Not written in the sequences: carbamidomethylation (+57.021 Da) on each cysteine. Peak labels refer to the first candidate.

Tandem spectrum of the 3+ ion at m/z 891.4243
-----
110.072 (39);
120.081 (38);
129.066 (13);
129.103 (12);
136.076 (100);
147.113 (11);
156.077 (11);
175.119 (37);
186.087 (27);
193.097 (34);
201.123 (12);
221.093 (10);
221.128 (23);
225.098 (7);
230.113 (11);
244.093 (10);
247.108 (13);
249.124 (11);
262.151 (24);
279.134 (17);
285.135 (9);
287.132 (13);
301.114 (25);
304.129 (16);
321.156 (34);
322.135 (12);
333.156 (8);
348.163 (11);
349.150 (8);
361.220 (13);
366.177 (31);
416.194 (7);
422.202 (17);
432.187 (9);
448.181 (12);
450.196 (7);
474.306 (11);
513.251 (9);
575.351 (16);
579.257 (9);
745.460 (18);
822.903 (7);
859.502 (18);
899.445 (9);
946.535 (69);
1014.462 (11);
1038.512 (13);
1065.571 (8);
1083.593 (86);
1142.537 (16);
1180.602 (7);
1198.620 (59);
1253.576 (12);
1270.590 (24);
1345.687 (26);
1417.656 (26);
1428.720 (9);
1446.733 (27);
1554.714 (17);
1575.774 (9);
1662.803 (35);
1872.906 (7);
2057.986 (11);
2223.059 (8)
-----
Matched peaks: 175.12: y1, 262.15: y2, 361.22: y3, 474.31: y4, 575.35: y5, 745.46: y7, 859.50: y8, 946.54: y9, 1083.59: y10, 1198.62: y11, 1345.69: y12, 1446.73: y13, 1575.77: y14, 1662.80: y15, 1038.51: y19++, 2223.06: y20, 129.07: b2, 186.09: b3, 349.15: b4, 450.20: b5, 1065.57: y10-H2O, 1180.60: y11-H2O, 1428.72: y13-H2O, 822.90: y15-H2O++, 1872.91: y17-H2O, 2057.99: y19-H2O, 432.19: b5-H2O, 579.26: b6-H2O, 321.16: a4, 422.20: a5, 193.10: internal GY-CO, 201.12: internal IS, 221.09: internal GY, 221.13: internal TF-CO, 225.10: internal HS, 244.09: internal QD, 249.12: internal TF, 301.11: internal GQD, 333.16: internal FGQ, 448.18: internal FGQD, 110.07: imm H, 120.08: imm F, 136.08: imm Y
Possible peptides:
1) GAGYTFGQDISETFN(deam)HSNGLTLVSR [99%]
Modified residues: deamidation on N15
Molecular formula: C116H174N32O41
Calculated monoisotopic mass: 2671.2514 Da
Cleavages seen: 19 of 24
Measured neutral mass: 2671.251 Da
Residues the ladder does not order: G1-A2, G7-I10, G19-L20

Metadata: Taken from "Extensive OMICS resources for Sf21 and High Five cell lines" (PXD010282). Organisms in this study: Spodoptera frugiperda and Trichoplusia ni. Conditions of this sample: strain: Sf21; material: cells; extract: tryptic peptides, high pH reversed-phase prefractionated; method: MaxQuant Andromeda peak list, HCD FTMS. Proteins were proteolysed with trypsin. The software merged each recognised isotope cluster into one peak at charge 1.